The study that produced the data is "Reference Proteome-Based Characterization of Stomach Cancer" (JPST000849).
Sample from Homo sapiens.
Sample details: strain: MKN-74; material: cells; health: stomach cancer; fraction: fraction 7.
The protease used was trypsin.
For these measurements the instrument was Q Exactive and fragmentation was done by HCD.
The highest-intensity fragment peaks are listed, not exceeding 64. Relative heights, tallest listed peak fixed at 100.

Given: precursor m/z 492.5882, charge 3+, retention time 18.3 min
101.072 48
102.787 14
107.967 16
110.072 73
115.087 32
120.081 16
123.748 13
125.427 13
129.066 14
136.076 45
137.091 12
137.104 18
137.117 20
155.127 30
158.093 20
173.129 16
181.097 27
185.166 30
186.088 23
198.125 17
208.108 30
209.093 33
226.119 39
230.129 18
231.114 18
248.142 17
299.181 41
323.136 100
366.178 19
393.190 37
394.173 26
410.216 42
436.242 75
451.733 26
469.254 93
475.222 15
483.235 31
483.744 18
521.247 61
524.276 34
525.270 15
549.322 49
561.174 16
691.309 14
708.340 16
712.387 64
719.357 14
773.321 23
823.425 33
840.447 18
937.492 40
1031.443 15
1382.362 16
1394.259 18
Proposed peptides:
- QPNAQPQYLHGSK(+8.01): 99%
Mods: a heavy SILAC label on K13 | Formula: C58[13C]6H98N18[15N]2O20 | Share of listed intensity explained: 65% | Backbone bonds with an ion: 8 of 12 | Source protein: Cytoplasmic FMR1-interacting protein 1 (CYFIP1, Q7L576) | Position in protein: 880-892 | Species: Homo sapiens | Measured neutral mass: 1474.743 Da
Assigned peaks:
101.072 a1
110.072 imm(H)
136.076 imm(Y)
137.117 y1-H2O
155.127 y1
158.093 internal-NA-CO
186.088 internal-NA
198.125 a2
208.108 b2-H2O
209.093 b2-NH3
226.119 b2
299.181 y3
323.136 b3-NH3
393.190 b4-H2O
394.173 b4-NH3
436.242 y4
469.254 y8++
521.247 b5-H2O
524.276 y9-H2O++
549.322 y5
712.387 y6
823.425 y7-NH3
840.447 y7
937.492 y8